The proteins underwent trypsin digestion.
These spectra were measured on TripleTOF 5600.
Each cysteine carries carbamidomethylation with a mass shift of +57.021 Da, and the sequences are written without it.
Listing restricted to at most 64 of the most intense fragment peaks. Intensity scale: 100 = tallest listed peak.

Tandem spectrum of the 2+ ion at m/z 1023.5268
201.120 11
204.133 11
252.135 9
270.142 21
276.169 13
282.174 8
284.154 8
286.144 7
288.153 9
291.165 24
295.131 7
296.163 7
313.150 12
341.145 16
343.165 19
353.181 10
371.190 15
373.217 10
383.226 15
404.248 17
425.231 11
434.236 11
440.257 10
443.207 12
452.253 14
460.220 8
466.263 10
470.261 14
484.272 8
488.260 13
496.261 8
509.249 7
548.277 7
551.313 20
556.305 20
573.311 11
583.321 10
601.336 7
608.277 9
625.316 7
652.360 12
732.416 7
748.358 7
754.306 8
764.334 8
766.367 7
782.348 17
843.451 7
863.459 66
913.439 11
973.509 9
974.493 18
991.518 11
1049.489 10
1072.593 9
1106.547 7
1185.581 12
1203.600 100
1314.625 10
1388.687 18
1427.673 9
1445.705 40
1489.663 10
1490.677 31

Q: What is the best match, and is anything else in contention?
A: VTSLSLGGQPDQPNTFLSGK
Posterior probability: 99%
Other candidates: none found

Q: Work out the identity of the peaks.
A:
1203.600	y11
863.459	y8
1445.705	y14
291.165	y3
270.142	b3-H2O
551.313	y5
1388.687	y13
974.493	y9-NH3
404.248	y4
341.145	internal-QPD
383.226	b4-H2O
470.261	b5-H2O
488.260	b5
1185.581	y11-H2O
313.150	internal-PNT
652.360	y6
204.133	y2
201.120	b2
991.518	y9
1314.625	y12-NH3
1427.673	y14-H2O
288.153	b3
973.509	y9-H2O
460.220	internal-PNTF
1106.547	y10
843.451	b9

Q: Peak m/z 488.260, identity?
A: Identity of m/z 488.260: b5 - the first 5 residues (VTSLS), charge 1+.

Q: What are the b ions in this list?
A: b2, b3, b5 and b9.